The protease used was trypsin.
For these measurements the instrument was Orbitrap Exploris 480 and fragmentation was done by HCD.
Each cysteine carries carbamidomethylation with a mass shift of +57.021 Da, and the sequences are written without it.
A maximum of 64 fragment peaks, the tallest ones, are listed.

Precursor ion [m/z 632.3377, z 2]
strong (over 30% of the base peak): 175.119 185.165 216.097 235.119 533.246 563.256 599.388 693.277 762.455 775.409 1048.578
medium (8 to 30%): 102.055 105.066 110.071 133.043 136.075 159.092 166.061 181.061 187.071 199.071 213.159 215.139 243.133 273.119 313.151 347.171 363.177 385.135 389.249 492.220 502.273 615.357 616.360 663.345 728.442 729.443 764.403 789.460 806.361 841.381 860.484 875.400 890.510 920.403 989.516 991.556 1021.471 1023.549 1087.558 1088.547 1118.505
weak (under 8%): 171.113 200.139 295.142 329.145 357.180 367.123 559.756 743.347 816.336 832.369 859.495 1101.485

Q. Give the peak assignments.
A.
  136.08 immonium Y
  175.12 y1
  199.07 b2-NH3
  216.10 b2
  273.12 b3
  389.25 y3
  599.39 y5
  762.46 y6
  890.51 y7
  991.56 y8
  1048.58 y9

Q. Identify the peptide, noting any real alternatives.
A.
1. SQGTQYPITLR (confidence 99%)

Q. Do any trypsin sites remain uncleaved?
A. Missed sites: 0.

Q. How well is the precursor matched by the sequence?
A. Theoretical m/z = 632.3382, thus error = -0.8 ppm.